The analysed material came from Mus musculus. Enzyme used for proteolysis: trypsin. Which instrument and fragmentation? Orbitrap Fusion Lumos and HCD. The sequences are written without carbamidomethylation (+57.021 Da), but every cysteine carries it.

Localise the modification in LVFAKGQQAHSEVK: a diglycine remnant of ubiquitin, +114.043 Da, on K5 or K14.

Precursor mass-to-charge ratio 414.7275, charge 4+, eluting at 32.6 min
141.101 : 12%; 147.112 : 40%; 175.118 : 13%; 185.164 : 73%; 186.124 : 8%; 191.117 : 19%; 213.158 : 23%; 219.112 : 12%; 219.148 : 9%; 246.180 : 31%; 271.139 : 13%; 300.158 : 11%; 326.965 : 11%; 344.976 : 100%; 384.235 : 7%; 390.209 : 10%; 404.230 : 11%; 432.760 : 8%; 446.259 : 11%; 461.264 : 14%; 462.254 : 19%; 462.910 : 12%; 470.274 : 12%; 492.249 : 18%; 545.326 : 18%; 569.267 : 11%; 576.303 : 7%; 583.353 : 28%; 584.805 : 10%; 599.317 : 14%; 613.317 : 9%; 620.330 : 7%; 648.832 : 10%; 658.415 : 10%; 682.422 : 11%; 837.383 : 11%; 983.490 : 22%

K5 fits y1 at 147.112, y2 at 246.180 and y9 at 983.490; the alternative, K14, fails to. Site assignment: K5 (LVFAK(+114.04)GQQAHSEVK).

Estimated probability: 99%
Matched peaks: {"147.11": "y1", "185.16": "a2", "191.12": "internal-FA-CO", "213.16": "b2", "219.11": "internal-FA", "246.18": "y2", "300.16": "y5++", "462.25": "y4", "492.25": "y9++", "599.32": "y5", "613.32": "y10++", "648.83": "y11++", "983.49": "y9"}